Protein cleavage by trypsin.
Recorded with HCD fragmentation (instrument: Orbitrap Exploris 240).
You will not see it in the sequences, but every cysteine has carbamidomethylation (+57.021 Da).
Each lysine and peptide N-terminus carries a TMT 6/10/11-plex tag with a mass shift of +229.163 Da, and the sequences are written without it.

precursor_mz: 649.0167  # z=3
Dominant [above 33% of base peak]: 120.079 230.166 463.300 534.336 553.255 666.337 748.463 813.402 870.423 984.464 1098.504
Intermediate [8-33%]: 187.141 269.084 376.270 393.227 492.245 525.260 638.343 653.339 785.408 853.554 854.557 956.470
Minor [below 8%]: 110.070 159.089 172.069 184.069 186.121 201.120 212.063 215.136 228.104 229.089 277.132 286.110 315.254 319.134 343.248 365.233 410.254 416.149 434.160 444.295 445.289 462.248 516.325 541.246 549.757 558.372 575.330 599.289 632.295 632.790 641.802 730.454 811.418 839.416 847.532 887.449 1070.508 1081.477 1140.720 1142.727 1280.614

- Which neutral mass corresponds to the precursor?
  1944.028 Da [(m/z − 1.00728) × 3].

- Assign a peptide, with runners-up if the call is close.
  - YCLFGNNVTLASK (0.99)

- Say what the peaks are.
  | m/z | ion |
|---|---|
| 534.336 | y3 |
| 666.337 | b3 |
| 748.463 | y5 |
| 463.300 | y2 |
| 553.255 | b2 |
| 813.402 | b4 |
| 120.079 | imm(F) |
| 984.464 | b6 |
| 230.166 | cleaved tag |
| 870.423 | b5 |
| 1098.504 | b7 |
| 376.270 | y1 |
| 638.343 | a3 |
| 187.141 | internal TL-28 |
| 785.408 | a4 |
| 393.227 | b1 |
| 956.470 | a6 |
| 525.260 | a2 |
| 1070.508 | a7 |
| 1081.477 | b7-17 |
| 215.136 | internal TL |
| 172.069 | internal GN |
| 516.325 | y3-18 |
| 445.289 | y2-18 |
| 319.134 | internal FGN |
| 365.233 | a1 |
| 1280.614 | b9-18 |
| 229.089 | internal NN |
| 286.110 | internal GNN |
| 730.454 | y5-18 |
| 201.120 | internal VT |
| 847.532 | y6 |

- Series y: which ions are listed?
  y1, y2, y3, y5 and y6.